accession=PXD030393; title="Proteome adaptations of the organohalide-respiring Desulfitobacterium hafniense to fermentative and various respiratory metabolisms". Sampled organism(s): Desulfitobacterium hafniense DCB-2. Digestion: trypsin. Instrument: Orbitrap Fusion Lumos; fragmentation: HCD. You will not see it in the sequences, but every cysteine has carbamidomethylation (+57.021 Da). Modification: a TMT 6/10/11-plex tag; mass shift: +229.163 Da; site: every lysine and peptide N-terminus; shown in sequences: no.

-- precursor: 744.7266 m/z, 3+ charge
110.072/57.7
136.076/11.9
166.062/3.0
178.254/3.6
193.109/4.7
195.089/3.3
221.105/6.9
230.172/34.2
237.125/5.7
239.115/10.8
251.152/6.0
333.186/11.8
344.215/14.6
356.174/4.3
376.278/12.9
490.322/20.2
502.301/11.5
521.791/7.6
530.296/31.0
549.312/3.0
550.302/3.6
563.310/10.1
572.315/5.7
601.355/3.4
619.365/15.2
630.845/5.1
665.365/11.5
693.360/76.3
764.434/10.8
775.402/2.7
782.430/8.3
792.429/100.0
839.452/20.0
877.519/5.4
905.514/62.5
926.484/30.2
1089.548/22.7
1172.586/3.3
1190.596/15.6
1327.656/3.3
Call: NWYVIHTYSGYENK (confidence 0.99)
Mods: only the fixed ones; Chemical formula: C99[13C]8H152N22[15N]2O28; Precursor mass error: +7.3 ppm; Explained intensity: 93%; Bond coverage: 13 of 13; Species: Desulfitobacterium hafniense; Precursor neutral mass: 2231.158 Da; Residues whose order the peaks leave open: none
Fragment matches: Imm-H (110.07) | Imm-Y (136.08) | internal HT-H2O (221.11) | whole tag (230.17) | internal HT (239.12) | internal IH (251.15) | b1 (344.22) | y1 (376.28) | y2 (490.32) | a2 (502.30) | b6++ (521.79) | b2 (530.30) | b7-H2O++ (563.31) | b7++ (572.32) | y3-H2O (601.36) | y3 (619.37) | a3 (665.37) | b3 (693.36) | a4 (764.43) | b4-NH3 (775.40) | y4 (782.43) | b4 (792.43) | y5 (839.45) | a5 (877.52) | b5 (905.51) | y6 (926.48) | y7 (1089.55) | y8-H2O (1172.59) | y8 (1190.60) | y9 (1327.66)